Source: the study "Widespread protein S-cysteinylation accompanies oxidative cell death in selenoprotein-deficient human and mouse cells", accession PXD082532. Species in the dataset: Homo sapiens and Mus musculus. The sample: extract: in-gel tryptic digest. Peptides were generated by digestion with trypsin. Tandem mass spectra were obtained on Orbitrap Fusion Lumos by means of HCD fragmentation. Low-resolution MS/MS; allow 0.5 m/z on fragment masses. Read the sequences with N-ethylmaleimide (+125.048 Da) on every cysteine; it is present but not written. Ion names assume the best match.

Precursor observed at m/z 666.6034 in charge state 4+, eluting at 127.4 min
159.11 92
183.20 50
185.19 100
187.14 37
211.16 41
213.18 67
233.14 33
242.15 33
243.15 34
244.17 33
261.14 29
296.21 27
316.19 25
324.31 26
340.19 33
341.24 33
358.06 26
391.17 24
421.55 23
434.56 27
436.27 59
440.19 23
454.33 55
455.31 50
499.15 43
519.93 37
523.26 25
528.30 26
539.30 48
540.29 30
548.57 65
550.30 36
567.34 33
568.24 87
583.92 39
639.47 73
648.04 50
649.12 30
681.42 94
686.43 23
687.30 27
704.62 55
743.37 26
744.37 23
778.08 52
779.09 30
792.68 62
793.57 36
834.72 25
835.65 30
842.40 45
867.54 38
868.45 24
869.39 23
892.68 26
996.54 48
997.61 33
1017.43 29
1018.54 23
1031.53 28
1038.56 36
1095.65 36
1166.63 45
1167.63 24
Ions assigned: 244.17 (y2 +PK) | 391.17 (y3 +M[+15.9949]) | 528.30 (y4 +H) | 743.37 (y6 +NT) | 842.40 (y7 +V) | 1038.56 (y9 +PV) | 519.93 (y9^2) | 1095.65 (y10 +G) | 1166.63 (y11 +A) | 583.92 (y11^2) | 648.04 (y12^2 +Q) | 704.62 (y13^2 +L) | 778.08 (y14^2 +F) | 834.72 (y15^2 +L) | 358.06 (b3 +[+42.0106]-VSE) | 568.24 (b5 +PL) | 681.42 (b6 +L) | 867.54 (b7 +W) | 996.54 (b8 +E) | 211.16 (b2-H2O) | 340.19 (b3-H2O) | 550.30 (b5-H2O) | 159.11 (Imm-W) | 868.45 (b7 M+1) | 997.61 (b8 M+1) | 1167.63 (y11 M+1)
Best hit: [+42.0106]-VSEPLLWELFLQAGPVVNTHM[+15.9949]PK (likely)